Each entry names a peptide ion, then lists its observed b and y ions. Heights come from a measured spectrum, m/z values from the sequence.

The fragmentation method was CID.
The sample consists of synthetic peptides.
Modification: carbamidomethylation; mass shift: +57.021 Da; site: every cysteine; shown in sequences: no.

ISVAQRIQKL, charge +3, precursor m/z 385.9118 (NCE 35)
	521.822 -- 99 [y9++]
	512.817 -- 4 [b9++]
	478.306 -- 100 [y8++]
	428.772 -- 22 [y7++]
	393.253 -- 1 [y6++]
	371.229 -- 1 [b4]
	329.224 -- 1 [y5++]
	201.123 -- 14 [b2]

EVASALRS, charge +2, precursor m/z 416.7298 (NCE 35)
	727.410 -- 2 [b7]
	604.341 -- 57 [y6]
	571.309 -- 2 [b6]
	533.304 -- 55 [y5]
	458.225 -- 4 [b5]
	446.272 -- 98 [y4]
	387.187 -- 4 [b4]
	375.235 -- 100 [y3]
	364.208 -- 22 [b7++]
	352.208 -- 6 [y7++]
	302.674 -- 45 [y6++]
	300.155 -- 6 [b3]
	267.156 -- 4 [y5++]
	262.151 -- 84 [y2]
	229.118 -- 18 [b2]

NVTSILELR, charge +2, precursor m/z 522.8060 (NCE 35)
	870.493 -- 2 [b8]
	831.493 -- 100 [y7]
	757.409 -- 2 [b7]
	730.446 -- 16 [y6]
	643.414 -- 8 [y5]
	628.366 -- 5 [b6]
	530.330 -- 25 [y4]
	515.282 -- 3 [b5]
	465.785 -- 1 [y8++]
	417.246 -- 12 [y3]
	416.250 -- 5 [y7++]
	402.198 -- 1 [b4]
	315.166 -- 4 [b3]
	288.203 -- 8 [y2]
	214.119 -- 22 [b2]
	175.119 -- 1 [y1]

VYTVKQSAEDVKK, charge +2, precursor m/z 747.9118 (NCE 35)
	1348.711 -- 37 [b12]
	1232.684 -- 29 [y11]
	1220.616 -- 66 [b11]
	1131.637 -- 24 [y10]
	1121.547 -- 86 [b10]
	1032.568 -- 90 [y9]
	1006.520 -- 29 [b9]
	904.473 -- 99 [y8]
	877.478 -- 9 [b8]
	806.441 -- 12 [b7]
	776.415 -- 70 [y7]
	719.409 -- 38 [b6]
	698.378 -- 39 [y12++]
	689.383 -- 34 [y6]
	674.859 -- 31 [b12++]
	618.346 -- 20 [y5]
	616.846 -- 100 [y11++]
	591.350 -- 27 [b5]
	566.322 -- 21 [y10++]
	561.277 -- 16 [b10++]
	516.788 -- 22 [y9++]
	503.764 -- 15 [b9++]
	489.303 -- 26 [y4]
	463.255 -- 10 [b4]
	388.711 -- 1 [y7++]
	374.276 -- 42 [y3]
	364.187 -- 33 [b3]
	345.195 -- 1 [y6++]
	275.208 -- 12 [y2]
	263.139 -- 12 [b2]

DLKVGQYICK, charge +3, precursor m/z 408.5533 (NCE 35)
	804.425 -- 1 [b7]
	641.362 -- 6 [b6]
	583.291 -- 21 [y4]
	539.273 -- 3 [b9++]
	513.303 -- 3 [b5]
	498.271 -- 100 [y8++]
	459.258 -- 1 [b8++]
	456.282 -- 2 [b4]
	434.223 -- 9 [y7++]
	420.228 -- 13 [y3]
	402.716 -- 14 [b7++]
	384.689 -- 6 [y6++]
	357.213 -- 3 [b3]
	356.178 -- 3 [y5++]
	321.184 -- 9 [b6++]
	307.143 -- 8 [y2]
	292.149 -- 9 [y4++]
	229.118 -- 16 [b2]
	228.644 -- 3 [b4++]
	210.617 -- 1 [y3++]
	147.113 -- 5 [y1]

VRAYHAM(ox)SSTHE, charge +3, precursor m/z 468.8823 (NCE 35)
	778.304 -- 19 [y7]
	707.266 -- 26 [y6]
	698.373 -- 7 [b6]
	629.293 -- 41 [b11++]
	627.336 -- 67 [b5]
	575.235 -- 15 [y10++]
	560.764 -- 33 [b10++]
	560.231 -- 74 [y5]
	510.240 -- 11 [b9++]
	490.277 -- 15 [b4]
	458.185 -- 11 [y8++]
	423.208 -- 33 [b7++]
	389.655 -- 48 [y7++]
	354.137 -- 4 [y6++]
	349.690 -- 85 [b6++]
	314.172 -- 100 [b5++]
	285.119 -- 15 [y2]
	148.060 -- 11 [y1]

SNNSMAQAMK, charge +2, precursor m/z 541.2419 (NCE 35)
	935.371 -- 44 [b9]
	880.402 -- 100 [y8]
	804.331 -- 14 [b8]
	766.359 -- 78 [y7]
	733.293 -- 17 [b7]
	679.327 -- 61 [y6]
	605.235 -- 14 [b6]
	548.286 -- 75 [y5]
	534.198 -- 25 [b5]
	497.726 -- 25 [y9++]
	477.249 -- 42 [y4]
	440.704 -- 25 [y8++]
	403.157 -- 22 [b4]
	383.683 -- 6 [y7++]
	349.190 -- 42 [y3]
	316.125 -- 8 [b3]
	278.153 -- 22 [y2]
	274.647 -- 6 [y5++]
	202.082 -- 42 [b2]

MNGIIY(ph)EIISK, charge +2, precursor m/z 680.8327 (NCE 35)
	1229.618 -- 2 [y10]
	1214.553 -- 8 [b10]
	1127.521 -- 18 [b9]
	1115.575 -- 31 [y9]
	1058.553 -- 9 [y8]
	1014.437 -- 9 [b8]
	945.469 -- 100 [y7]
	901.353 -- 6 [b7]
	832.385 -- 42 [y6]
	772.310 -- 4 [b6]
	615.312 -- 20 [y10++]
	589.356 -- 12 [y5]
	558.291 -- 5 [y9++]
	529.280 -- 10 [b5]
	473.238 -- 3 [y7++]
	460.313 -- 5 [y4]
	416.196 -- 12 [b4]
	347.229 -- 11 [y3]
	303.112 -- 8 [b3]
	246.091 -- 5 [b2]
	234.145 -- 9 [y2]

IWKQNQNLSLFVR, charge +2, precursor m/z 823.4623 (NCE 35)
	1471.806 -- 6 [b12]
	1372.737 -- 3 [b11]
	1346.754 -- 9 [y11]
	1225.669 -- 6 [b10]
	1218.659 -- 45 [y10]
	1112.585 -- 4 [b9]
	1090.600 -- 37 [y9]
	1025.553 -- 6 [b8]
	976.557 -- 11 [y8]
	912.469 -- 4 [b7]
	848.499 -- 15 [y7]
	798.426 -- 6 [b6]
	766.920 -- 27 [y12++]
	736.406 -- 1 [b12++]
	734.456 -- 8 [y6]
	686.872 -- 1 [b11++]
	673.881 -- 100 [y11++]
	670.367 -- 3 [b5]
	621.372 -- 23 [y5]
	613.338 -- 1 [b10++]
	609.833 -- 2 [y10++]
	556.324 -- 12 [b4]
	534.340 -- 7 [y4]
	428.266 -- 3 [b3]
	421.256 -- 11 [y3]
	399.716 -- 2 [b6++]
	300.171 -- 8 [b2]
	274.187 -- 2 [y2]